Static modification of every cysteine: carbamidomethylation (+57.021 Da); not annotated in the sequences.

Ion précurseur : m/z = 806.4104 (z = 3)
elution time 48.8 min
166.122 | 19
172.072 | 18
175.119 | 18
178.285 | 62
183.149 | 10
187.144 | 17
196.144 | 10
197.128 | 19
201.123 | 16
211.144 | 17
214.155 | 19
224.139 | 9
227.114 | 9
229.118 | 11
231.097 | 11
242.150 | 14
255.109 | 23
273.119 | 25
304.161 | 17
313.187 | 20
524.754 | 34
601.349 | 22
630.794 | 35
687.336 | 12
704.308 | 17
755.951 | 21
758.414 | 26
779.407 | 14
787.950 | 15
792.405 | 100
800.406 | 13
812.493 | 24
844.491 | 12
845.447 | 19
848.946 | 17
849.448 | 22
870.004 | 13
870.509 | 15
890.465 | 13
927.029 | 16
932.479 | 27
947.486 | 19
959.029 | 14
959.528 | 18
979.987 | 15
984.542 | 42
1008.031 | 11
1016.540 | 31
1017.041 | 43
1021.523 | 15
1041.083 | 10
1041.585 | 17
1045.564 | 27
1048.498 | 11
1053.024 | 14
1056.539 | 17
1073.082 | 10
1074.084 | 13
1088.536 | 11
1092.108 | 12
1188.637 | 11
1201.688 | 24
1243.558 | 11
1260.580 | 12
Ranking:
1) QLAFNM(ox)LPLLPDSEGSVREER [probable]
Mods: oxidation on M6
Mass error: +1.5 ppm
Precursor neutral mass: 2416.209 Da
Labelled peaks:
- 175.119: y1
- 214.155: a2
- 224.139: b2-H2O
- 242.150: b2
- 304.161: y2
- 313.187: b3
- 524.754: y9²⁺
- 630.794: y11²⁺
- 687.336: y12²⁺
- 704.308: b6-NH3
- 792.405: y14²⁺
- 800.406: precursor-H2O³⁺
- 848.946: y15²⁺
- 849.448: y15²⁺ iso1
- 1048.498: y9
- 1053.024: y18²⁺
- 1056.539: y19-CH4SO²⁺
- 1088.536: y19²⁺
- 1243.558: y11-NH3
- 1260.580: y11

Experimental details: The sample was sourced from Escherichia coli. Recorded for this sample: run type: fraction series; strain: K12; material: affinity pull-down eluate from cell lysate; genotype: SPA-tagged yacL; treatment: anti-FLAG pull-down, bait YacL; extract: sulfo-SDA crosslinked tryptic peptides, peptide size exclusion fraction; fraction: SEC fraction 07. enzyme=trypsin. These spectra were measured on Orbitrap Fusion Lumos.